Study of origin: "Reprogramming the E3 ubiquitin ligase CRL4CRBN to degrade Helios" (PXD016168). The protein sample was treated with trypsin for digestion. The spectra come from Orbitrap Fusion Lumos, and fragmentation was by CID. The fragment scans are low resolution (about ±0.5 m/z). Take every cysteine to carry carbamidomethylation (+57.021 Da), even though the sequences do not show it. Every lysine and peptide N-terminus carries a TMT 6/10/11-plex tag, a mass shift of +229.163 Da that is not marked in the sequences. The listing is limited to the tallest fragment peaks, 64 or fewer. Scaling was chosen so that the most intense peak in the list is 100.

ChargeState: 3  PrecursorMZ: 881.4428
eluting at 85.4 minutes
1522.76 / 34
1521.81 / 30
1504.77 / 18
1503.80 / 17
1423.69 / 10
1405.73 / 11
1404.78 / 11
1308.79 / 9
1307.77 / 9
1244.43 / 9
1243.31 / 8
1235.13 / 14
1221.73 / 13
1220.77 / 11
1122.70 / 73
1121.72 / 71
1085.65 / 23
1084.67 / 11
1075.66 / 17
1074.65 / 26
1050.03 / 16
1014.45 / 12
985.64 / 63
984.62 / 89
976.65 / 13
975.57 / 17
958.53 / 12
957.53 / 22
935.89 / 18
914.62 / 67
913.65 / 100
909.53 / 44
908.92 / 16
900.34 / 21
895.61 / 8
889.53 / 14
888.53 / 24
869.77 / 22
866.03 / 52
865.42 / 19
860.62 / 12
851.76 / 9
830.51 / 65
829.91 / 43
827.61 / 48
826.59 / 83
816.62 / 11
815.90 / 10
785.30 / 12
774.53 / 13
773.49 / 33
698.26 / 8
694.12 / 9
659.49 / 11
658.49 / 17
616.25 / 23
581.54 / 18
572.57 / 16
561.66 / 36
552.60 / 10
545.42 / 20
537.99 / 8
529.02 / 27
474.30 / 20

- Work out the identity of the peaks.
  {"y8": 826.59, "y9 +S": 913.65, "y10 +A": 984.62, "y11 +H": 1121.72, "y11++": 561.66, "y12 +V": 1220.77, "y13 +S": 1307.77, "y14++ +S": 698.26, "y16++ +SS": 785.30, "y19++ +DSV": 935.89, "b2 +ED": 474.30, "b4 +AL": 658.49, "b5 +D": 773.49, "b6 +D": 888.53, "b7 +S": 975.57, "b8 +V": 1074.65, "b13": 1521.81, "b14++ +H": 829.91, "b15++ +A": 865.42, "b16++ +S": 908.92, "y9-H2O": 895.61, "b12-H2O": 1404.78, "b13-H2O": 1503.80, "y5 or b3": 545.42, "b17++ or b7-H2O": 957.53, "b5 isotope": 774.53, "y8 isotope": 827.61, "b6 isotope": 889.53, "y9 isotope": 914.62, "b7 isotope": 976.65, "y10 isotope": 985.64, "b8 isotope": 1075.66, "b12-H2O isotope": 1405.73, "b13-H2O isotope": 1504.77, "b13 isotope": 1522.76}

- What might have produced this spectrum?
  EDALDDSVSSSSVHASPLASSPVR (99%)

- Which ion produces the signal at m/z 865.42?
  Assignment for m/z 865.42: b15++, i.e. the first 15 residues (EDALDDSVSSSSVHA), charge 2+.

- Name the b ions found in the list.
  b2, b4, b5, b6, b7, b8, b13, b14, b15 and b16.

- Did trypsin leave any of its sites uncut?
  No missed sites.